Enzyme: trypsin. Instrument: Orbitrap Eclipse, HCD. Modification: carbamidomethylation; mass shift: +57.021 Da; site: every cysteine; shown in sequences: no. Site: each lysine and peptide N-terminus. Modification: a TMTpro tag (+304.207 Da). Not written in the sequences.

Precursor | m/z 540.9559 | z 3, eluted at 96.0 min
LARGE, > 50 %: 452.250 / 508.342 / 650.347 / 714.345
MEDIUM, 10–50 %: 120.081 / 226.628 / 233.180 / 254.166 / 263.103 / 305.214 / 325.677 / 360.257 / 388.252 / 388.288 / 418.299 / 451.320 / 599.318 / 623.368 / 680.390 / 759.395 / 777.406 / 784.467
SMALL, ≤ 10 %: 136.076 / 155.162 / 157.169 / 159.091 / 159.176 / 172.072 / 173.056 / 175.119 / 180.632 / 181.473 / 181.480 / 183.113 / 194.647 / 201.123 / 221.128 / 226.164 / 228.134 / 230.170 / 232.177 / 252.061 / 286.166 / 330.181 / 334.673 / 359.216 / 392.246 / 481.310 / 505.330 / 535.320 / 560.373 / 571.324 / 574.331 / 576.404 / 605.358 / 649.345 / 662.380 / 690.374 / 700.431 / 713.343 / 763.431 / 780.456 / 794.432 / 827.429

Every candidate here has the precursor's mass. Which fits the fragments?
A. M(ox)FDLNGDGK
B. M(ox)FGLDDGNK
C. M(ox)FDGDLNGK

The answer is A. In terms of matched b and y ions, the counts are 10 for A, 4 for B and 6 for C.

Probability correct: 99%
Labelled peaks: y1+ (451.320), y1++ (226.164), y2+ (508.342), y3+ (623.368), y4+ (680.390), y5+ (794.432), b1+ (452.250), b2+ (599.318), b3+ (714.345), b4+ (827.429), y3-H2O+ (605.358), y4-H2O+ (662.380), y5-NH3+ (777.406), b2-CH4SO+ (535.320), b3-CH4SO+ (650.347), b4-CH4SO+ (763.431), a2+ (571.324), int NG (172.072), int GD (173.056), int LN (228.134), int FD (263.103), Imm-F (120.081), whole tag (305.214)